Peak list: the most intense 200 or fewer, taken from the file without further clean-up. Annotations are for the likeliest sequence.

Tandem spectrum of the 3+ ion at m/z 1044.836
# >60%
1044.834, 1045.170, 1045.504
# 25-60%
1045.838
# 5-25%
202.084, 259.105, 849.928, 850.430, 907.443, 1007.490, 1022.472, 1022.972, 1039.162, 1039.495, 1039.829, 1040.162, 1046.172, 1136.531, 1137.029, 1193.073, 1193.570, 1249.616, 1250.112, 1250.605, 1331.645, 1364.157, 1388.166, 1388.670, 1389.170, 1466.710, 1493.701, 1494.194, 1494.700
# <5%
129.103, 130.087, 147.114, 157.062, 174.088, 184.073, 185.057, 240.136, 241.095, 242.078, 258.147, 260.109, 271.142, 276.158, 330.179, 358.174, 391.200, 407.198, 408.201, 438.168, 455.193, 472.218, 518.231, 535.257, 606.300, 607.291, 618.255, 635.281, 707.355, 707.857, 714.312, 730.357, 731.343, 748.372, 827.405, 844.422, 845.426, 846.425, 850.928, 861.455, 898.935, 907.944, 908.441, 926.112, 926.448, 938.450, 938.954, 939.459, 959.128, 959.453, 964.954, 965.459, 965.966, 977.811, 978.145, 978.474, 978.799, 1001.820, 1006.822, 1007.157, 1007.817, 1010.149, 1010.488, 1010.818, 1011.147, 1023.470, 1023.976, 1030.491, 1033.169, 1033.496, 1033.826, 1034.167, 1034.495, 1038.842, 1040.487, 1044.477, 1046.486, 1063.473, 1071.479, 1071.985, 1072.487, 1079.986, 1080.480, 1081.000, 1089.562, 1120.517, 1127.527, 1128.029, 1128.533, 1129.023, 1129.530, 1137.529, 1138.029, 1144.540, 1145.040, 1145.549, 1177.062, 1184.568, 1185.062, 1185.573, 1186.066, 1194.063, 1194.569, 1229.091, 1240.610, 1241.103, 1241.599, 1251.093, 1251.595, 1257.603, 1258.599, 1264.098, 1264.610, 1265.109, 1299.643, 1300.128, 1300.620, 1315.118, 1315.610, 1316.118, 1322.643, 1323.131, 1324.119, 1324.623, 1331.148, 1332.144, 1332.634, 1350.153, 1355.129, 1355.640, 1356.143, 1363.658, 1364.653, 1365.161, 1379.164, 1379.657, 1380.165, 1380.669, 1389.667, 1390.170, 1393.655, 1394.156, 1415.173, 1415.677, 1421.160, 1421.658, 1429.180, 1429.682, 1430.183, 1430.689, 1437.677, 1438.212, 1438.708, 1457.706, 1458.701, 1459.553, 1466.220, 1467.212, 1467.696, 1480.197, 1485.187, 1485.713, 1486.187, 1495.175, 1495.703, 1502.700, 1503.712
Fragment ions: 147.114 is y1, 276.158 is y2, 407.198 is y3, 535.257 is y4, 606.300 is y5, 845.426 is y8, 1257.603 is y11, 707.355 is y12^2, 849.928 is y14^2, 907.443 is y15^2, 964.954 is y16^2, 1022.472 is y17^2, 1079.986 is y18^2, 1136.531 is y19^2, 1249.616 is y21^2, 1331.148 is y22^2, 1388.166 is y23^2, 1466.220 is y25^2, 977.811 is y25^3, 1006.822 is y26^3, 202.084 is b2, 259.105 is b3, 358.174 is b4, 472.218 is b5, 635.281 is b6, 748.372 is b7, 861.455 is b8, 1089.562 is b10, 938.450 is b16^2, 1144.540 is b19^2, 1193.073 is b20^2, 1264.098 is b22^2, 1299.643 is b23^2, 1363.658 is b24^2, 1429.180 is b25^2, 1493.701 is b26^2, 129.103 is y1-H2O, 130.087 is y1-NH3, 258.147 is y2-H2O, 518.231 is y4-NH3, 827.405 is y8-H2O, 898.935 is y15-NH3^2, 1071.479 is y18-NH3^2, 1127.527 is y19-H2O^2, 1128.029 is y19-NH3^2, 1240.610 is y21-H2O^2, 1322.643 is y22-NH3^2, 1379.164 is y23-H2O^2, 1379.657 is y23-NH3^2, 1457.706 is y25-NH3^2, 184.073 is b2-H2O, 185.057 is b2-NH3, 241.095 is b3-H2O, 242.078 is b3-NH3, 455.193 is b5-NH3, 618.255 is b6-NH3, 730.357 is b7-H2O, 731.343 is b7-NH3, 844.422 is b8-NH3, 1184.568 is b20-NH3^2, 1355.129 is b24-NH3^2, 1485.187 is b26-NH3^2, 174.088 is a2, 330.179 is a4, 607.291 is a6, 1038.842 is prec-H2O^3, 1039.162 is prec-NH3^3, 1044.834 is prec^3, 240.136 is internal PAA, 260.109 is internal QM, 271.142 is internal GVN, 391.200 is internal NYL, 408.201 is y3 isotope, 707.857 is y12^2 isotope, 846.425 is y8 isotope, 850.430 is y14^2 isotope, 850.928 is y14^2 2nd isotope, 907.944 is y15^2 isotope, 908.441 is y15^2 2nd isotope, 938.954 is b16^2 isotope, 939.459 is b16^2 2nd isotope, 965.459 is y16^2 isotope, 965.966 is y16^2 2nd isotope, 978.145 is y25^3 isotope, 978.474 is y25^3 2nd isotope, 1007.157 is y26^3 isotope, 1007.490 is y26^3 2nd isotope, 1007.817 is y26^3 3rd isotope, 1022.972 is y17^2 isotope, 1023.470 is y17^2 2nd isotope, 1023.976 is y17^2 3rd isotope, 1039.495 is prec-NH3^3 isotope, 1039.829 is prec-NH3^3 2nd isotope, 1040.162 is prec-NH3^3 3rd isotope, 1045.170 is prec^3 isotope, 1045.504 is prec^3 2nd isotope, 1045.838 is prec^3 3rd isotope, 1071.985 is y18-NH3^2 isotope, 1072.487 is y18-NH3^2 2nd isotope, 1080.480 is y18^2 isotope, 1128.533 is y19-NH3^2 isotope, 1137.029 is y19^2 isotope, 1137.529 is y19^2 2nd isotope, 1138.029 is y19^2 3rd isotope, 1145.040 is b19^2 isotope, 1145.549 is b19^2 2nd isotope, 1185.062 is b20-NH3^2 isotope, 1185.573 is b20-NH3^2 2nd isotope, 1186.066 is b20-NH3^2 3rd isotope, 1193.570 is b20^2 isotope, 1194.063 is b20^2 2nd isotope, 1194.569 is b20^2 3rd isotope, 1241.103 is y21-H2O^2 isotope, 1241.599 is y21-H2O^2 2nd isotope, 1250.112 is y21^2 isotope, 1250.605 is y21^2 2nd isotope, 1258.599 is y11 isotope, 1264.610 is b22^2 isotope, 1265.109 is b22^2 2nd isotope, 1331.645 is y22^2 isotope, 1332.144 is y22^2 2nd isotope, 1355.640 is b24-NH3^2 isotope, 1356.143 is b24-NH3^2 2nd isotope, 1364.157 is b24^2 isotope, 1364.653 is b24^2 2nd isotope, 1365.161 is b24^2 3rd isotope, 1380.165 is y23-NH3^2 isotope, 1380.669 is y23-NH3^2 2nd isotope, 1388.670 is y23^2 isotope, 1389.170 is y23^2 2nd isotope, 1389.667 is y23^2 3rd isotope, 1429.682 is b25^2 isotope, 1430.183 is b25^2 2nd isotope, 1430.689 is b25^2 3rd isotope, 1466.710 is y25^2 isotope, 1467.212 is y25^2 2nd isotope, 1494.194 is b26^2 isotope, 1494.700 is b26^2 2nd isotope
Best hit: NSGVNYLILDDDDRERPWEPAAAQMEK (confidence 99%)
Mods: none
Formula: C134H206N38O47S
Matched intensity: 89%
Cleavages seen: 22 of 26
Taxon: Homo sapiens
Measured neutral mass: 3131.486 Da
Order not fixed by the main ion series: R14-E15, P17-E19

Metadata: Species of origin: Homo sapiens. Digestion enzyme: trypsin. Fragmentation was carried out by HCD.